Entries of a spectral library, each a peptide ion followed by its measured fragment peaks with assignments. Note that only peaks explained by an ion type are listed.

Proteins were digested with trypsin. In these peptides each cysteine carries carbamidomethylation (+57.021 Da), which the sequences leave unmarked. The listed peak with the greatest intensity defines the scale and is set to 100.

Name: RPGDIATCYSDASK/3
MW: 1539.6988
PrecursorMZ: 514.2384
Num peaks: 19
129.102 100 y1-H2O
130.086 11 y1-NH3
133.043 13 imm(C(cam))
136.076 36 imm(Y)
147.113 22 y1
216.134 6 y2-H2O
234.145 37 y2
305.182 10 y3
426.209 30 b4
436.203 6 b8 2+
507.239 21 y5
539.294 30 b5
582.333 7 a6
610.332 28 b6
670.302 29 y6
693.364 7 b7-H2O
711.375 7 b7
830.333 16 y7
931.377 9 y8
Confidence: confident, 99%

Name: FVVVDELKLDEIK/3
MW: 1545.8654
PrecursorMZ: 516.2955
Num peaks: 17
120.081 100 imm(F)
129.102 26 y1-H2O
130.086 9 y1-NH3
147.113 21 y1
171.149 29 VV-CO internal
199.144 14 VV internal
215.139 19 EL-CO internal
219.149 70 a2
243.133 18 EL internal
247.144 21 b2
260.197 18 y2
551.802 11 y9 2+
601.339 20 y10 2+
617.352 9 y5
650.871 35 y11 2+
745.444 10 y6
1102.598 20 y9
Confidence: confident, 99%

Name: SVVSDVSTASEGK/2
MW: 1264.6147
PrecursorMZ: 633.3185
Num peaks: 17
129.102 61 y1-H2O
130.086 12 y1-NH3
147.113 28 y1
159.113 100 a2
187.108 97 b2
204.134 11 y2
286.176 15 b3
302.133 12 VSD internal
373.211 8 b4
420.209 13 y4
491.245 8 y5
592.293 11 y6
679.326 30 y7
778.393 20 y8
893.421 24 y9
980.451 56 y10
1079.523 33 y11
Confidence: fairly confident, 90%